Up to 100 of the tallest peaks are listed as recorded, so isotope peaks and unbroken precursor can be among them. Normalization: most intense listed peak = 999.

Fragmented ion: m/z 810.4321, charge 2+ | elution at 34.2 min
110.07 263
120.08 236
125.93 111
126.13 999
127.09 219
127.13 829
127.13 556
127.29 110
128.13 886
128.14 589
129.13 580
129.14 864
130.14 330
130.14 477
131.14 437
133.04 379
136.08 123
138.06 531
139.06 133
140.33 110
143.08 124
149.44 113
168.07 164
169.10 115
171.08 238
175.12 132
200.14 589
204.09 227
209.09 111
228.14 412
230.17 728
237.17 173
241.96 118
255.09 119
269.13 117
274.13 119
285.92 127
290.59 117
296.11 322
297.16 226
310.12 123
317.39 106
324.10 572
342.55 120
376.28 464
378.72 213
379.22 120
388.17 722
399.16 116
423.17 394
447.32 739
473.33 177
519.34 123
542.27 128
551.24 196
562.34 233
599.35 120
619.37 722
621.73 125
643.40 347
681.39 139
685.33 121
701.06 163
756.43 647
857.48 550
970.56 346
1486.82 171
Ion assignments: [(126.13, "tag reporter"), (128.13, "tag reporter"), (129.14, "tag reporter"), (127.13, "tag reporter"), (447.32, "y2"), (230.17, "intact tag"), (388.17, "b3"), (619.37, "y4"), (756.43, "y5"), (128.14, "tag reporter"), (200.14, "a2"), (129.13, "tag reporter"), (324.10, "internal C[+57.0215]Y"), (127.13, "tag reporter"), (857.48, "y6"), (130.14, "tag reporter"), (376.28, "y1"), (131.14, "tag reporter"), (228.14, "b2"), (423.17, "internal C[+57.0215]YV"), (133.04, "immonium C(cam)"), (970.56, "y7"), (130.14, "tag reporter"), (296.11, "internal C[+57.0215]Y-28"), (110.07, "immonium H"), (562.34, "y3"), (551.24, "b4"), (136.08, "immonium Y"), (310.12, "internal HGD"), (274.13, "internal IC[+57.0215]")]
Peptide matches:
* NIC[+57.0215]YVITHGDAK[+229.1629], probability 99%
Modifications: carbamidomethylation on C3 and a TMT 6/10/11-plex tag on K12; Precursor error: +9.6 ppm; Bond coverage: 10 of 11; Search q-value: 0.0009; Stretches of unproven order: N1-I2

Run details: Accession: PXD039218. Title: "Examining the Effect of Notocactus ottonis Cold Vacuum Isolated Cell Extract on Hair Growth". Digestion was done with trypsin. Spectra were acquired by HCD fragmentation; the instrument was Q Exactive.